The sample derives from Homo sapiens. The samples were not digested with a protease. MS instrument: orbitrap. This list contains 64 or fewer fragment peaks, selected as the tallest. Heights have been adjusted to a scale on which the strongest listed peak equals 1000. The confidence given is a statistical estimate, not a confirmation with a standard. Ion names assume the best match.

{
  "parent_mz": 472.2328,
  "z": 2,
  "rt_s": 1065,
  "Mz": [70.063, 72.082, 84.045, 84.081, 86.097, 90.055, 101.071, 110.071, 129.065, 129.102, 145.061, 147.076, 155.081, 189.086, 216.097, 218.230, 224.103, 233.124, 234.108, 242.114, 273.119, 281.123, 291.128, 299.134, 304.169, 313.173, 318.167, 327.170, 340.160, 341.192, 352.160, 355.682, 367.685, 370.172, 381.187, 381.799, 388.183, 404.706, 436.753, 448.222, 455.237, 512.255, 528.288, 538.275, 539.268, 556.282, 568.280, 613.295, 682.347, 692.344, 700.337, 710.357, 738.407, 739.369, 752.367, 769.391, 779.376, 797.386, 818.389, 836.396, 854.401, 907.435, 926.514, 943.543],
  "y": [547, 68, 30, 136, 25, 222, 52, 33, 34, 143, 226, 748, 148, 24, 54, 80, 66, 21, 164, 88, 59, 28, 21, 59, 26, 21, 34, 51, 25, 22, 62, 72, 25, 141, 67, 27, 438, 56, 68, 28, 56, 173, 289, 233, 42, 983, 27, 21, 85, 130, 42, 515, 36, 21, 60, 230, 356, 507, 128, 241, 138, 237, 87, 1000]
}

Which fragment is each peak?
y1 = 90.06 | y2 = 147.08 | y3 = 234.11 | y4 = 291.13 | y5 = 388.18 | b3 = 341.19 | b5 = 455.24 | b6 = 556.28 | b7++ = 327.17 | b8 = 710.36 | b8++ = 355.68 | b9 = 797.39 | b10 = 854.40 | y2-H2O = 129.07 | y3-H2O = 216.10 | y4-H2O = 273.12 | y5-H2O = 370.17 | b4-NH3 = 381.19 | b6-H2O = 538.28 | b7-H2O++ = 318.17 | b8-H2O = 692.34 | b9-H2O = 779.38 | b10-H2O = 836.40 | a6 = 528.29 | a9 = 769.39 | internal GS = 145.06 | internal PG = 155.08 | internal PGS-H2O = 224.10 | internal PGS = 242.11 | internal PGSG = 299.13 | Imm-P = 70.06

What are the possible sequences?
- SPRGGTPGSGA 99%

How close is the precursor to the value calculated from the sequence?
From the calculated m/z, 472.2332, an error of -0.9 ppm follows.

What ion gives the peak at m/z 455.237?
That's b5 at m/z 455.237, in other words the first 5 residues (SPRGG), charge 1+.